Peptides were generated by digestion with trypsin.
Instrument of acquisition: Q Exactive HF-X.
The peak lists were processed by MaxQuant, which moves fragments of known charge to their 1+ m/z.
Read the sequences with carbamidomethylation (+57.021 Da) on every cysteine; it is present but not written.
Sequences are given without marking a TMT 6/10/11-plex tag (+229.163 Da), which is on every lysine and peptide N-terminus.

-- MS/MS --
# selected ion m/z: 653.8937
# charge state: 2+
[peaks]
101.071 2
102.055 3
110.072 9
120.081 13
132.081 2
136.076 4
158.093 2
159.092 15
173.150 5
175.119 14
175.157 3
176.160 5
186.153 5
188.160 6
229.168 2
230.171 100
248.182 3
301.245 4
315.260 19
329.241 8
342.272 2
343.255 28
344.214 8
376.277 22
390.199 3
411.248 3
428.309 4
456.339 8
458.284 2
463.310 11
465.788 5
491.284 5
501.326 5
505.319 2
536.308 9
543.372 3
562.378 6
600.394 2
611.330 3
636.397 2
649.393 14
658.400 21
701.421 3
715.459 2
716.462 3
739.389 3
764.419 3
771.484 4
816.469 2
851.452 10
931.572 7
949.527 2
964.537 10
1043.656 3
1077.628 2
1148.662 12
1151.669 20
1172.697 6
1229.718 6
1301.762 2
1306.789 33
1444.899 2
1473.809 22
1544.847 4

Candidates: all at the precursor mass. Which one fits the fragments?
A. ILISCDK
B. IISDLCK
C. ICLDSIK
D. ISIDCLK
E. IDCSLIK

Best fit: B
In terms of matched b and y ions, the counts are 5 for A, 11 for B, 3 for C, 7 for D and 4 for E.

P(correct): 98%
Fragment matches:
y1 +K	376.277
y2 +C	536.308
y3 +L	649.393
y4 +D	764.419
y5 +S	851.452
y6 +I	964.537
b1 +I	343.255
b2 +I	456.339
b3 +S	543.372
b4 +D	658.400
b5 +L	771.484
a1	315.260
parent	1306.789
tag ion	230.171